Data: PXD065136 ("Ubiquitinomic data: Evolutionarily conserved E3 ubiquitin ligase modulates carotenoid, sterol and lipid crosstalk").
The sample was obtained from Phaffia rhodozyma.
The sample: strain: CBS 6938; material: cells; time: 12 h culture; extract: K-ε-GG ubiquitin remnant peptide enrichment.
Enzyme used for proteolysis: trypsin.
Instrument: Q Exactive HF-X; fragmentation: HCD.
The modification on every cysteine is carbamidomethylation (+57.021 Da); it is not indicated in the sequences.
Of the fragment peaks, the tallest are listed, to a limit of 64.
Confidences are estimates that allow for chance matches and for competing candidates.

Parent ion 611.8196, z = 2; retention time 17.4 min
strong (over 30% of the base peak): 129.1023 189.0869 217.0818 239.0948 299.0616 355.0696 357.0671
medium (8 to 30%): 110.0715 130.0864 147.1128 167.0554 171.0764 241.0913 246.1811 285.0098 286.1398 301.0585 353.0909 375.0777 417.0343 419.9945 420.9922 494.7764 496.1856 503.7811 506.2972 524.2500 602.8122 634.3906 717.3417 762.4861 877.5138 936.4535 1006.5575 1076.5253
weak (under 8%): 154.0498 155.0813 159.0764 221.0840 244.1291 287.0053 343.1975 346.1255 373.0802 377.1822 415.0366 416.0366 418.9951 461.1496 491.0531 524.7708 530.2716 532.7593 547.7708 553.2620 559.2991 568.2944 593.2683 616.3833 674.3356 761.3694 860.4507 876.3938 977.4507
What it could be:
  SEEDKKPYVK (prob. 99%)
Modifications: none
Elemental formula: C54H87N13O19
From protein: HMG box-containing protein (A0A0F7SYF4)
Taxon: Phaffia rhodozyma
Observed mass: 1221.625 Da
Residues the ladder does not order: S1-E2, P7-Y8
Fragment ions: 217.0818 is b2 | 189.0869 is a2 | 129.1023 is y1-H2O | 147.1128 is y1 | 506.2972 is y4 | 494.7764 is y8-H2O²⁺ | 130.0864 is y1-NH3 | 503.7811 is y8²⁺ | 246.1811 is y2 | 1006.5575 is y8 | 602.8122 is precursor-H2O²⁺ | 1076.5253 is b9 | 877.5138 is y7 | 634.3906 is y5 | 717.3417 is b6 | 762.4861 is y6 | 461.1496 is b4 | 346.1255 is b3 | 559.2991 is y9-H2O²⁺ | 977.4507 is b8